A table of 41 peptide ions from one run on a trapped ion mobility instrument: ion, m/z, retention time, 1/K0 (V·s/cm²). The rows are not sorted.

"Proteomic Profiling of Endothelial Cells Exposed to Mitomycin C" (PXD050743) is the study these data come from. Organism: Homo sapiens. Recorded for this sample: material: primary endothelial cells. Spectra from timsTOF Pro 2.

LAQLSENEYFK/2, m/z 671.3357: 27.9 min, 1/K0 0.957
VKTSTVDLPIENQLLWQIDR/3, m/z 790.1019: 55.6 min, 1/K0 0.945
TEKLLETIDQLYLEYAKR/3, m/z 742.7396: 57.6 min, 1/K0 0.992
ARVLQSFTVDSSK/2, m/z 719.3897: 20.2 min, 1/K0 1.055
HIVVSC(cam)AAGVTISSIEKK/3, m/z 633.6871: 27.2 min, 1/K0 0.963
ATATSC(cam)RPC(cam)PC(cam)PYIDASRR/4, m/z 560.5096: 13.7 min, 1/K0 0.852
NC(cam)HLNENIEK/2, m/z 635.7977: 8.3 min, 1/K0 0.941
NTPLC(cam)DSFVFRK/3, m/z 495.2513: 31.5 min, 1/K0 0.778
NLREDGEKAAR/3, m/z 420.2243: 5.9 min, 1/K0 0.802
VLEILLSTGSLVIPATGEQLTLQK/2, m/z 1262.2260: 61.5 min, 1/K0 1.345
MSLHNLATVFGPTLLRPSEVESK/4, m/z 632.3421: 53.0 min, 1/K0 0.939
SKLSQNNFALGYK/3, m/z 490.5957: 20.6 min, 1/K0 0.748
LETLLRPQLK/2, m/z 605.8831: 26.7 min, 1/K0 0.949
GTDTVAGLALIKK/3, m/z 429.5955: 29.0 min, 1/K0 0.779
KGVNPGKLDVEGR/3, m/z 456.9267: 10.9 min, 1/K0 0.812
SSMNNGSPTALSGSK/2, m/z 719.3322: 11.4 min, 1/K0 0.983
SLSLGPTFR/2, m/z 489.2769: 30.7 min, 1/K0 0.822
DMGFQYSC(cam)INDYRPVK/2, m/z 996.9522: 34.5 min, 1/K0 1.153
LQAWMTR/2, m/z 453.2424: 20.6 min, 1/K0 0.804
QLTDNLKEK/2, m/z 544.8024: 9.7 min, 1/K0 0.907
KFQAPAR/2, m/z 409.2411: 7.2 min, 1/K0 0.769
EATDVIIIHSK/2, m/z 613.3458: 19.8 min, 1/K0 0.969
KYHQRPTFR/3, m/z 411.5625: 6.0 min, 1/K0 0.763
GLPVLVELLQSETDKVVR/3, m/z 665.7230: 61.3 min, 1/K0 0.889
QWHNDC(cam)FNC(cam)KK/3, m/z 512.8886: 8.3 min, 1/K0 0.798
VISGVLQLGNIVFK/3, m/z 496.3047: 59.3 min, 1/K0 0.855
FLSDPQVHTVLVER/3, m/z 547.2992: 31.2 min, 1/K0 0.807
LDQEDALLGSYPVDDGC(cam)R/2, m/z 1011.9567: 36.0 min, 1/K0 1.176
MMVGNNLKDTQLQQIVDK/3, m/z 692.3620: 35.0 min, 1/K0 0.961
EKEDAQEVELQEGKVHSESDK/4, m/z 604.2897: 10.0 min, 1/K0 0.860
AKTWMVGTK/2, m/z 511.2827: 13.3 min, 1/K0 0.846
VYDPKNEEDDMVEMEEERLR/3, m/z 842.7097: 30.9 min, 1/K0 1.014
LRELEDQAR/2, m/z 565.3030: 8.6 min, 1/K0 0.897
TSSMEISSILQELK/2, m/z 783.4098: 56.2 min, 1/K0 1.062
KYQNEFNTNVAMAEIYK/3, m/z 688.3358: 35.0 min, 1/K0 0.950
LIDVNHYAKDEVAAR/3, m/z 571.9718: 19.5 min, 1/K0 0.863
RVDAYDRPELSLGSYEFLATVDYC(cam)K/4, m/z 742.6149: 52.0 min, 1/K0 1.012
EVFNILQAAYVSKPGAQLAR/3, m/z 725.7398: 50.4 min, 1/K0 1.002
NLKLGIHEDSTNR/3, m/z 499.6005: 13.1 min, 1/K0 0.864
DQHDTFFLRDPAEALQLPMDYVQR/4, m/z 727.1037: 58.3 min, 1/K0 0.982
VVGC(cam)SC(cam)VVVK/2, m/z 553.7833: 14.2 min, 1/K0 0.860